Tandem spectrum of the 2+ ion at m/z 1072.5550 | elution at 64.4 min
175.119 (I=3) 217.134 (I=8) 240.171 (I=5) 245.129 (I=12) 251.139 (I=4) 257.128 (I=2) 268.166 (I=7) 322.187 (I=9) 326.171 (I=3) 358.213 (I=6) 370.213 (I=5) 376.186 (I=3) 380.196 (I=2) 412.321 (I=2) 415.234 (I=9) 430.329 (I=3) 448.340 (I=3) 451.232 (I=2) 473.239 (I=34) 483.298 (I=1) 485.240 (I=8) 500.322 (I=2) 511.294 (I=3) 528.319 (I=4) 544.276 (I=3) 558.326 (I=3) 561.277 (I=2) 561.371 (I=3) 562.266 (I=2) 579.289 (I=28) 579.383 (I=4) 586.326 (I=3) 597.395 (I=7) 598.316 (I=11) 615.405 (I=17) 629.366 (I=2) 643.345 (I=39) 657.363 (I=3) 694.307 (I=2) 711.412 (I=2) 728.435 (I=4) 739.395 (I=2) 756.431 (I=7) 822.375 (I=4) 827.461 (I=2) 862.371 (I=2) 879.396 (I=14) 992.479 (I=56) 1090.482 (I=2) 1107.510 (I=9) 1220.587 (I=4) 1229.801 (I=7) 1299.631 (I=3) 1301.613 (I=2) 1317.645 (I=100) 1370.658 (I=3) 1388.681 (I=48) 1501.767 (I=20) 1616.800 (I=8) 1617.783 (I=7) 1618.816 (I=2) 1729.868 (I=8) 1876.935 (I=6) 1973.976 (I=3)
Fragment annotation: [(175.119, "y1"), (217.134, "int PF-28"), (240.171, "a2"), (245.129, "int PF"), (268.166, "b2"), (322.187, "y2"), (326.171, "int PLD"), (358.213, "int PFL"), (376.186, "int FLD"), (415.234, "b3"), (451.232, "y3"), (473.239, "int PFLD"), (500.322, "a4"), (528.319, "b4"), (561.277, "y4-18"), (562.266, "y4-17"), (579.289, "y4"), (586.326, "int PFLDI"), (643.345, "b5"), (657.363, "int PFLDIA"), (728.435, "a6"), (756.431, "b6"), (822.375, "y7"), (827.461, "b7"), (862.371, "y8-17"), (879.396, "y8"), (992.479, "y9"), (1090.482, "y10-17"), (1107.510, "y10"), (1220.587, "y11"), (1299.631, "y12-18"), (1317.645, "y12"), (1370.658, "y13-18"), (1388.681, "y13"), (1501.767, "y14"), (1616.800, "y15"), (1729.868, "y16"), (1876.935, "y17")]
Ranked matches:
#1 (+57.02)-LPFLDIAPLDIGGADQEFR (prob. 70%)
#2 other (prob. 30%)
Neutral mass: 2143.095 Da

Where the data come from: The sample was prepared from Mus musculus. Cartilage digested with hyaluronidase and collagenase, sequential 1 M NaCl then guanidine HCl extraction, SDS-PAGE and trypsin digestion; label-free LC-MS/MS on Q Exactive HF with open search for oxidative PTMs. Sample conditions: strain: C57BL/6; material: knee joint cartilage; health: osteoarthritis (anterior cruciate ligament transection). Protease: trypsin. Instrument | Q Exactive HF.